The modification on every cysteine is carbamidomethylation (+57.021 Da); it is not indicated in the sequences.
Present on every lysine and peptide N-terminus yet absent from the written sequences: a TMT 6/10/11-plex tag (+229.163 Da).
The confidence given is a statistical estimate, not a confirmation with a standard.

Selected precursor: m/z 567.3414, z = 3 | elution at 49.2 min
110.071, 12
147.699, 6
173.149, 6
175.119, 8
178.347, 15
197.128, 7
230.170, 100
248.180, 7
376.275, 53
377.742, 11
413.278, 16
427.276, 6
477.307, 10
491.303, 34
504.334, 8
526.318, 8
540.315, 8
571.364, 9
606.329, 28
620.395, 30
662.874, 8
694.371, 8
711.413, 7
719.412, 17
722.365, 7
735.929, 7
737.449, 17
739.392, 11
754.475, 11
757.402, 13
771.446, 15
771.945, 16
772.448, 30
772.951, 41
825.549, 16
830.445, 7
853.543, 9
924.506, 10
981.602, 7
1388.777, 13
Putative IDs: {"RPTLGVQLDDK": "99%"}
PTMs: only the fixed ones
Theoretical neutral mass: 1699.0034 Da
Share of listed intensity explained: 50%
Measured neutral mass: 1699.002 Da
Fragment annotation:
230.170  tag ion
376.275  y1
377.742  b5(2+)
427.276  b6(2+)
491.303  y2
606.329  y3
662.874  b10(2+)
719.412  y4
737.449  b5-NH3
754.475  b5
825.549  a6
830.445  y5-NH3
853.543  b6
981.602  b7

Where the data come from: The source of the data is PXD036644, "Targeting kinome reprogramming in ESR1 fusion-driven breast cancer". Organisms in this study: Homo sapiens and Mus musculus. Sample details: material: patient-derived xenograft tumor; clinical group: ER-positive breast cancer; fraction: 04. The sample was digested using trypsin. Spectra were recorded on LTQ Orbitrap using HCD fragmentation.